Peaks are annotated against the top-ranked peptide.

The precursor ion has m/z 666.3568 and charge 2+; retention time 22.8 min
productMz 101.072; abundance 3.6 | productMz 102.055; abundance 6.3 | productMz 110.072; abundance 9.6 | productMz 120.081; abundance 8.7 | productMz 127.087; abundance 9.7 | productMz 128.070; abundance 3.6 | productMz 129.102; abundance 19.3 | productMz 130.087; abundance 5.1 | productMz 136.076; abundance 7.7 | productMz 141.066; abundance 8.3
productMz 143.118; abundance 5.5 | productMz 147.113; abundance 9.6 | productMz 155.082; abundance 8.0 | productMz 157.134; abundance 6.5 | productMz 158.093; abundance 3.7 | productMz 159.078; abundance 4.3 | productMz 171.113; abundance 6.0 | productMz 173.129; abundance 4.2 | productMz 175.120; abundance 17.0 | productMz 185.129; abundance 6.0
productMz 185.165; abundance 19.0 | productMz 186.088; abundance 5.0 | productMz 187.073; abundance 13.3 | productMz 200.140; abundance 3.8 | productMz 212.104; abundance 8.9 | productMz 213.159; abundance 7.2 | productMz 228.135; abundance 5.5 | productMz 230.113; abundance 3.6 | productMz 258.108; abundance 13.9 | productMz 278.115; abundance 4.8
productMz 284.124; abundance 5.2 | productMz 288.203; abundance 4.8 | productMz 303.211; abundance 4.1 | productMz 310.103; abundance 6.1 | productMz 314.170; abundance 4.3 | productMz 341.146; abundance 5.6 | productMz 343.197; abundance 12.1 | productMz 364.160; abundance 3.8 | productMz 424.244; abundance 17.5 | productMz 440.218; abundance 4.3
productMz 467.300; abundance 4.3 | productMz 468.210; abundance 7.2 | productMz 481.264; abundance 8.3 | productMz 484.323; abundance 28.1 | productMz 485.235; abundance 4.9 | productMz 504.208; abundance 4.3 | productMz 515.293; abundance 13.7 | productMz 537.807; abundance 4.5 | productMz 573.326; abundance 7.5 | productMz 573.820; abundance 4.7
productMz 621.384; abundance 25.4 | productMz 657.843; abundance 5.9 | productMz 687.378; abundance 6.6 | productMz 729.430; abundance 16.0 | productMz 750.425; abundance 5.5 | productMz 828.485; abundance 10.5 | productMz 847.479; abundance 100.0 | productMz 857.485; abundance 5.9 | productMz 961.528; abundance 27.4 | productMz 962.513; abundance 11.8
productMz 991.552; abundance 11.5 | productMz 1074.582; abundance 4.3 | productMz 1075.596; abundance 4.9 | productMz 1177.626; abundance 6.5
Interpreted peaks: immonium E = 102.055, a2 = 127.087, y1-H2O = 129.102, y1-NH3 = 130.087, immonium Y = 136.076, y1 = 147.113, b2 = 155.082, b3 = 212.104, int. PGE = 284.124, y2 = 303.211, b4 = 341.146, b5 = 504.208, y4 = 515.293, parent-NH3++ = 657.843, y6 = 729.430, y7 = 828.485, y8 = 991.552, y10 = 1177.626
Leading candidate: GPGEYVTIPDRK, 90%
PTMs: none
Formula: C59H94N16O19
Monoisotopic mass: 1330.6881 Da
Error: +8.2 ppm
Cleavages seen: 8 of 11
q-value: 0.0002
Species: Anaerostipes caccae
Measured neutral mass: 1330.699 Da
Stretches of unproven order: G1-P2, T7-I8, P9-D10

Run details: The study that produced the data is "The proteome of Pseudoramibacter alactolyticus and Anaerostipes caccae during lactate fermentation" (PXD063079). Organisms in this study: Anaerostipes caccae and Pseudoramibacter alactolyticus. The sample: material: cells; time: mid-exponential phase. Digested with trypsin. The spectra come from Q Exactive, and fragmentation was by HCD.